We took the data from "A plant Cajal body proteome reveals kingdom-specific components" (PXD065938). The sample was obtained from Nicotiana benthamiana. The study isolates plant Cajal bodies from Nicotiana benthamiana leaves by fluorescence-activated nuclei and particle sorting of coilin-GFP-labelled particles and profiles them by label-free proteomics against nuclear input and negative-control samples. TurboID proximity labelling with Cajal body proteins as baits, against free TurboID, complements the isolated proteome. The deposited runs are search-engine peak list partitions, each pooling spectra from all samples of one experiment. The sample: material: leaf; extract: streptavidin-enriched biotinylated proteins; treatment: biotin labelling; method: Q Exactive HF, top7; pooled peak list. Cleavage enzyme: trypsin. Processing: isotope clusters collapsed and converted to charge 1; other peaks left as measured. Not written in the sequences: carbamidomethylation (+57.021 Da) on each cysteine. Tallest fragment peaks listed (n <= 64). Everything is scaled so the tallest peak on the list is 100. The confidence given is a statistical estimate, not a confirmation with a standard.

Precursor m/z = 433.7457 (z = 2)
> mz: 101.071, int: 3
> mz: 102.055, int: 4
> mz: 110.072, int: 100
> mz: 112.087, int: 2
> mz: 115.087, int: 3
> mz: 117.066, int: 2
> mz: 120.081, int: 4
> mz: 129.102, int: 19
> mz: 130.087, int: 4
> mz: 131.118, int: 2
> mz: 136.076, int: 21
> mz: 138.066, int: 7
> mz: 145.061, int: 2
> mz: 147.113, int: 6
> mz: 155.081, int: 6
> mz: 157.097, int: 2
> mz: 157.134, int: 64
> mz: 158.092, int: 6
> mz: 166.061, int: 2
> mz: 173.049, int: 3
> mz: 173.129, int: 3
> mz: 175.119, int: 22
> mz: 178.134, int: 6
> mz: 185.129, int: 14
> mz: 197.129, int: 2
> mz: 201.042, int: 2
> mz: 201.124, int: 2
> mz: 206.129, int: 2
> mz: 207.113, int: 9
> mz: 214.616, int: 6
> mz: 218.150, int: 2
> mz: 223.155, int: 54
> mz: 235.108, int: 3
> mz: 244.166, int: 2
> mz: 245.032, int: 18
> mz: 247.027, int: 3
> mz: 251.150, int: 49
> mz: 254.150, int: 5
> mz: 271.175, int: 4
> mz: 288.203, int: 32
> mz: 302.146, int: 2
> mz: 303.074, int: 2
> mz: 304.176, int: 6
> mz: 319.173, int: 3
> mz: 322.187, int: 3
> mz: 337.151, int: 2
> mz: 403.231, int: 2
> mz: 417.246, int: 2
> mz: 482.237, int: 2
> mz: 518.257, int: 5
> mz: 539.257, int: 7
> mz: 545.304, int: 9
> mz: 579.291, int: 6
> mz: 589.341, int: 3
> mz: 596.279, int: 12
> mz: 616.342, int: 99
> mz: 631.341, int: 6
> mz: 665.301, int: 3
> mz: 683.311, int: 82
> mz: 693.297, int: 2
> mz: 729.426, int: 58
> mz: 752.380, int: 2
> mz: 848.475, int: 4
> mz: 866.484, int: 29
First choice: HIAQELR
Confidence: about even, 50%
Runners-up: HLAQELR, about even, 50%
I/L variants: identical fragment masses.
Ion assignments (best match): 101.071 [imm Q], 102.055 [imm E], 110.072 [imm H], 112.087 [imm R-NH3], 157.134 [internal-IA-CO], 158.092 [y1-NH3], 175.119 [y1], 185.129 [internal-IA], 223.155 [a2], 251.150 [b2], 271.175 [y2-NH3], 288.203 [y2], 304.176 [b3-H2O], 322.187 [b3], 417.246 [y3], 545.304 [y4], 579.291 [b5], 616.342 [y5], 729.426 [y6], 866.484 [prec]